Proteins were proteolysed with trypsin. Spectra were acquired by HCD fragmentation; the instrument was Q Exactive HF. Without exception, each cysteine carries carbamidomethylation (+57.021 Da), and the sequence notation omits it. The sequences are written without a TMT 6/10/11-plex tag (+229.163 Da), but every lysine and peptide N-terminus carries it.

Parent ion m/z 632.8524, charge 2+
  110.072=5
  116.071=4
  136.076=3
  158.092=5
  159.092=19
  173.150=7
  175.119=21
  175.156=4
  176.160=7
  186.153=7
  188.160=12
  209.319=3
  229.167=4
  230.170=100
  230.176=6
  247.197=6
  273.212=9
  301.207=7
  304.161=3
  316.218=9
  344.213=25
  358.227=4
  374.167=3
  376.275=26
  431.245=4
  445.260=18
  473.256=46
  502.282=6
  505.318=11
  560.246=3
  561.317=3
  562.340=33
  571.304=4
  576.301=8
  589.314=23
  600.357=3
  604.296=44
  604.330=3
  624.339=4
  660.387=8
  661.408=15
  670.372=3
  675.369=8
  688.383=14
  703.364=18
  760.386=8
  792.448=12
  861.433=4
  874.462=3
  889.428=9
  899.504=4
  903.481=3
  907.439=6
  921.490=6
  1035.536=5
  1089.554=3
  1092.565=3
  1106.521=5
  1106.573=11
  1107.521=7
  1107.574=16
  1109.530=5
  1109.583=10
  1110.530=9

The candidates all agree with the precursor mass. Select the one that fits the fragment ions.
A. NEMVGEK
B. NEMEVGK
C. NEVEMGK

NEMVGEK, listed as A.

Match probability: 99%
Interpreted peaks: 230.170 (tag ion), 316.218 (a1), 344.213 (b1), 376.275 (y1), 445.260 (a2), 473.256 (b2), 505.318 (y2), 562.340 (y3), 576.301 (a3), 604.296 (b3), 624.339 (parent-NH3^2+), 661.408 (y4), 675.369 (a4), 703.364 (b4), 760.386 (b5), 792.448 (y5), 861.433 (a6), 889.428 (b6), 903.481 (y6-H2O), 921.490 (y6)
Probably mixed in: GGSASVWSER/2 at m/z 632.83, with 175.119 (y1), 304.161 (y2), 431.245 (b3), 502.282 (b4), 589.314 (b5), 688.383 (b6), 874.462 (b7)